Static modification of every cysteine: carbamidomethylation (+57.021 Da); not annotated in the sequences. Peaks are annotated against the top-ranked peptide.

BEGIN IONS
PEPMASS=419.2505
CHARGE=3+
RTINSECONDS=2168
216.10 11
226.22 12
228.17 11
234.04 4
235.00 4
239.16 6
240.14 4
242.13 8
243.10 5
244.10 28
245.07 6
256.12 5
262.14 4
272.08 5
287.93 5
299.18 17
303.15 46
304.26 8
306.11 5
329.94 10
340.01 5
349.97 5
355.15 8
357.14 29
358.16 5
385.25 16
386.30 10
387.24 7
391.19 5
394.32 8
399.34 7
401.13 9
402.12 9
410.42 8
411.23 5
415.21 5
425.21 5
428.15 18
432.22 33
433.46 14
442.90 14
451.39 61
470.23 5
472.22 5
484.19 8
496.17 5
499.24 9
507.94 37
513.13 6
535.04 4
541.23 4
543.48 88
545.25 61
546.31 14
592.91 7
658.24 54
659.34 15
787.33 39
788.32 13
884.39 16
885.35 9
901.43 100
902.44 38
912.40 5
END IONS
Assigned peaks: y7 (901.43); y9^2+ (543.48); y4 (545.25); y7^2+ (451.39); y5 (658.24); y2 (303.15); y6 (787.33); y7 M+1 (902.44); y8^2+ (507.94); y3 (432.22); y6-18^2+ (385.25); y7-17 (884.39); y5 M+1 (659.34); y4 M+1 (546.31); y6 M+1 (788.32); b5-18^2+ (226.22); y5^2+ (329.94); y8-17^2+ or y8-18^2+ (499.24); y7-17 M+1 (885.35); b4 (355.15); b3 (242.13); y6^2+ (394.32); y10^2+ (592.91); b10^2+ (541.23)
Top hit: AVAINELIEKR - firm
PTMs: none | Calculated mass: 1254.7296 Da | Error: +0.1 ppm | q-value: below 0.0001 | Protein: Octanoyltransferase LipM (lipM, P54511) | Protein's organism: Bacillus subtilis | Precursor neutral mass: 1254.730 Da | Stretches of unproven order: none

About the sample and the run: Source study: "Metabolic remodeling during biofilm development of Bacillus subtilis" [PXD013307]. Biological source: Bacillus subtilis subsp. subtilis NCIB 3610 = ATCC 6051 = DSM 10. Sample details: strain: NCIB 3610; material: pellicle biofilm cells; time: 32 h. Protein digestion was performed with trypsin. How were the ions fragmented? By HCD. Fragments were measured at unit resolution, so match them within 0.5 m/z.